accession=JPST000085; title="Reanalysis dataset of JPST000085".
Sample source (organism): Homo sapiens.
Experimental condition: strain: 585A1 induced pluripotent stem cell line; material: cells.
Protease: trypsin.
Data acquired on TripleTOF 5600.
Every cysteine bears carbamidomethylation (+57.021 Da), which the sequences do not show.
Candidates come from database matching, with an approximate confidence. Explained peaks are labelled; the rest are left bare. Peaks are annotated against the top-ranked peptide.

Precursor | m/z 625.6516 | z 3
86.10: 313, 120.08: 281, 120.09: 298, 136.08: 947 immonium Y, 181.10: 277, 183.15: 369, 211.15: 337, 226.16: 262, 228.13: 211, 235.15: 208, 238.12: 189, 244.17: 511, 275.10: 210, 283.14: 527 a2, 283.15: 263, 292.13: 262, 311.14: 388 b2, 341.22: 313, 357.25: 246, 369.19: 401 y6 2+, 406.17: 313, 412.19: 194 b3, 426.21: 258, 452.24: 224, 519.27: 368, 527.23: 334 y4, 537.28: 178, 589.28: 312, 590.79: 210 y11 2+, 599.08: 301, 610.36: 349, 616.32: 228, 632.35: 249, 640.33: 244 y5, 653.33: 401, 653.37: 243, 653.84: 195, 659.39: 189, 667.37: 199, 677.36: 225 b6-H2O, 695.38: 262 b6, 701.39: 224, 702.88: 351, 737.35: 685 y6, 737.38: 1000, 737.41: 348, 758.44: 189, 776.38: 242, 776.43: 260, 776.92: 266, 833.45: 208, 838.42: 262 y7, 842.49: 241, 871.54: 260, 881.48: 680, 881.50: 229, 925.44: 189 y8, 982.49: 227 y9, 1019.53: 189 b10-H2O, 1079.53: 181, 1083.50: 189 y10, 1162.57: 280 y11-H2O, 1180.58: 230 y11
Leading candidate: YFTLGLPTGSTPLGCYK 0.99
Modifications: only the fixed ones | Formula: C87H131N19O25S | Calculated mass: 1873.9284 Da | Share of listed intensity explained: 31% | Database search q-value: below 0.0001 | Observed mass: 1873.933 Da